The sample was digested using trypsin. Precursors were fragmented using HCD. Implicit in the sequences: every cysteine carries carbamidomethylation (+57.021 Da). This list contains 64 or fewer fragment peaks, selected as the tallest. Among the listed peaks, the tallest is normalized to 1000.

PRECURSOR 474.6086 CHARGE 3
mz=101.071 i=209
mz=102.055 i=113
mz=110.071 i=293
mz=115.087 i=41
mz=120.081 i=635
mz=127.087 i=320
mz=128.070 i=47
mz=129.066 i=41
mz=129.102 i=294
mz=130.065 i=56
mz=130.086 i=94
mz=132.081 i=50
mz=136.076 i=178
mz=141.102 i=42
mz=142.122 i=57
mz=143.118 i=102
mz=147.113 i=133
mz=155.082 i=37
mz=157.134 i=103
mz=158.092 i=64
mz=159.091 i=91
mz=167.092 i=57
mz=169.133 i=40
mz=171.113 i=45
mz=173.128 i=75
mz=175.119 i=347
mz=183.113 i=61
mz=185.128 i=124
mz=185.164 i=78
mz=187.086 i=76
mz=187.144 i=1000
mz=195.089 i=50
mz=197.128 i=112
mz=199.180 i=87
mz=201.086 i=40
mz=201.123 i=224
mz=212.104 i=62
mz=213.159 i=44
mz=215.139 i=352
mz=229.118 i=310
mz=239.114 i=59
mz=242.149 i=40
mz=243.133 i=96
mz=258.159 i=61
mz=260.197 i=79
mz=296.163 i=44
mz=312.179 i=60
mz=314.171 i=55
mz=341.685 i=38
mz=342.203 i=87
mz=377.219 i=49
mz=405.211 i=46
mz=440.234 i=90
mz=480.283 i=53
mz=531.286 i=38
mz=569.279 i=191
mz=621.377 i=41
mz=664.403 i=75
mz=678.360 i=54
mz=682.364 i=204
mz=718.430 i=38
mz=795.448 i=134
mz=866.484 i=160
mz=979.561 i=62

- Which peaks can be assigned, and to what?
  imm Q 101.071
imm E 102.055
imm H 110.071
y_1-NH3 158.092
y_1 175.119
a_2 187.144
b_2-H2O 197.128
b_2 215.139
y_2 312.179
internal ELA 314.171
y_5^2 341.685
internal LVE 342.203
y_3 440.234
y_4 569.279
y_5 682.364
y_6 795.448
y_7 866.484
y_8 979.561

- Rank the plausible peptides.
  TLVELALIEQHR
Posterior probability: 99%
Other candidates: -

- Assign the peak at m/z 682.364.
  The ion observed at m/z 682.364 is y_5. It represents the last 5 residues (IEQHR), charge 1+.

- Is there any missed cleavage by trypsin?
  No, none.

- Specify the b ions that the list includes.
  b2.

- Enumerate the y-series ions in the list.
  y1, y2, y3, y4, y5, y6, y7 and y8.